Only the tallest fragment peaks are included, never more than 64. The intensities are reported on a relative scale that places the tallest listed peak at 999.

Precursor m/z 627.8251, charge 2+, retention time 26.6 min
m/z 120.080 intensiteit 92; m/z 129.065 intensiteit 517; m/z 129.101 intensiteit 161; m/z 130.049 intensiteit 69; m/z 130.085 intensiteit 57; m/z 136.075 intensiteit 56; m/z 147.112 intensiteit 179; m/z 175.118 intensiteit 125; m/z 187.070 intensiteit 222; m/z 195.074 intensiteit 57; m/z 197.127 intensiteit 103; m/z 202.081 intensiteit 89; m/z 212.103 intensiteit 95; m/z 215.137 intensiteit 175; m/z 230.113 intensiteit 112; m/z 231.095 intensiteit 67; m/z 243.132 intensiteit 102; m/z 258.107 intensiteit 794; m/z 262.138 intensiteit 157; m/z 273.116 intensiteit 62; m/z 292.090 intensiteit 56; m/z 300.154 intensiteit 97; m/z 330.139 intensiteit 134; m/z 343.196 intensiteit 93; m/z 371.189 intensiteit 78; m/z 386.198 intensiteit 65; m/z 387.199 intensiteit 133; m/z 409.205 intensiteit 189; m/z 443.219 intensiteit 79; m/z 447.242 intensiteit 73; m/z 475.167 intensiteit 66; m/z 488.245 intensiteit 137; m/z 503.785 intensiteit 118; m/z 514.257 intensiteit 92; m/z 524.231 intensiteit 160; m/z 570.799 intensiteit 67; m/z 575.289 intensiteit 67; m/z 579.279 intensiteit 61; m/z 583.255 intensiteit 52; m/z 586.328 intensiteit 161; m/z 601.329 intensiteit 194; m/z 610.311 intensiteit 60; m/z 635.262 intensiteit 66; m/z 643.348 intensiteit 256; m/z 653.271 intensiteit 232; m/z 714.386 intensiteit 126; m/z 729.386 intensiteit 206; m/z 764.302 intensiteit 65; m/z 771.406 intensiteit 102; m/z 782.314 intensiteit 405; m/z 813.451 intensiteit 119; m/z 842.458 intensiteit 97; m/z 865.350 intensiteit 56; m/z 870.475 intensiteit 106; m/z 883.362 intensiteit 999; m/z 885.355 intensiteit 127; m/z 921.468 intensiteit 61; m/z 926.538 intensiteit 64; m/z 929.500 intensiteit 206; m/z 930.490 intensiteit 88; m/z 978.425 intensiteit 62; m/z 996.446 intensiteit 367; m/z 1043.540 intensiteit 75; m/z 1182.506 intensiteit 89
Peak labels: 175.118 [y1 +R]; 387.199 [y3 +PD]; 488.245 [y4 +T]; 601.329 [y5 +L]; 729.386 [y6 +Q]; 842.458 [y7 +L]; 929.500 [y8 +S]; 1043.540 [y9 +N]; 570.799 [y10^2 +P]; 212.103 [b2 +NP]; 273.116 [y2-NH3]; 195.074 [b2-NH3]
Peptide matches:
1) NPNSLQLTPDR	0.99
Modifications: none | Elemental formula: C52H87N17O19 | Calculated monoisotopic mass: 1253.6364 Da | Share of listed intensity explained: 15% | Bond coverage: 9 of 10 | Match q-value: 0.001 | Protein match: UDENN FNIP1/2-type domain-containing protein (fnip-2, H2L0I8) | Position in protein: 913-923 | Protein's organism: Caenorhabditis elegans

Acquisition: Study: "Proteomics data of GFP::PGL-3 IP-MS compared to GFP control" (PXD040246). Species sampled: Caenorhabditis elegans. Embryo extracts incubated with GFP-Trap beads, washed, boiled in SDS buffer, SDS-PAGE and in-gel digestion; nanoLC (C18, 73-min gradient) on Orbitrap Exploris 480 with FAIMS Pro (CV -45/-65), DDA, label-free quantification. Experimental condition: material: embryos; treatment: heat stress (26 °C); extract: GFP-Trap immunoprecipitation. The proteins underwent trypsin digestion. Mass spectrometer: Orbitrap Exploris 480. Fragmentation method: HCD.